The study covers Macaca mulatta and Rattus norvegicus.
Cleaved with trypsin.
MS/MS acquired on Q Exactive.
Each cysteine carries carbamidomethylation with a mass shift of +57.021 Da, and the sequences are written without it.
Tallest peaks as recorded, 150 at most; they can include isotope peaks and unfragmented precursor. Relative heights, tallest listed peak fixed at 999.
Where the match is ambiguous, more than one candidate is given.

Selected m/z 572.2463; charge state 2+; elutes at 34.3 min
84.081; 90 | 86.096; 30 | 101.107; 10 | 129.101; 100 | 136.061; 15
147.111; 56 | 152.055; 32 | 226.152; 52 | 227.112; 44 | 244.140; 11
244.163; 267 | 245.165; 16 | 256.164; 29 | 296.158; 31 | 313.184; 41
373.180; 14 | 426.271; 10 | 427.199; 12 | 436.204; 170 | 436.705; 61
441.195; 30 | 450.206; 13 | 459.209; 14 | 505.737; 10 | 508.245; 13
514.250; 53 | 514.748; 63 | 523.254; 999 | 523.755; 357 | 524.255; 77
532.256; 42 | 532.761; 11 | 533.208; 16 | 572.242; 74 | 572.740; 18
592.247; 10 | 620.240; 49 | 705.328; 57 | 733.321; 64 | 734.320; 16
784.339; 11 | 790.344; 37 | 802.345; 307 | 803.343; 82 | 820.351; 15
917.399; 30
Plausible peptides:
  SRECSLS(ph)PK (0.99)
Chemical formula: C42H75N14O19PS
Calculated monoisotopic mass: 1142.4791 Da
Bonds covered: 7 of 8
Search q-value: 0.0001
Observed mass: 1142.478 Da
Stretches of unproven order: S1-R2
Peak assignments: 523.254 -> prec-H3PO4²⁺, 523.755 -> prec-H3PO4²⁺+i, 802.345 -> b7-H3PO4, 244.163 -> y2, 129.101 -> y1-H2O, 84.081 -> K-NH3 immonium, 803.343 -> b7-H3PO4+i, 524.255 -> prec-H3PO4²⁺+2i, 572.242 -> prec²⁺, 733.321 -> b6, 705.328 -> a6, 147.111 -> y1, 226.152 -> y2-H2O, 620.240 -> b5, 227.112 -> b2-NH3, 313.184 -> y3-H3PO4, 86.096 -> L/I immonium, 572.740 -> prec²⁺+i, 734.320 -> b6+i, 245.165 -> y2+i, 533.208 -> b4, 373.180 -> b3, 450.206 -> b8-H3PO4²⁺, 244.140 -> b2, 101.107 -> K immonium, 592.247 -> a5, 426.271 -> y4-H3PO4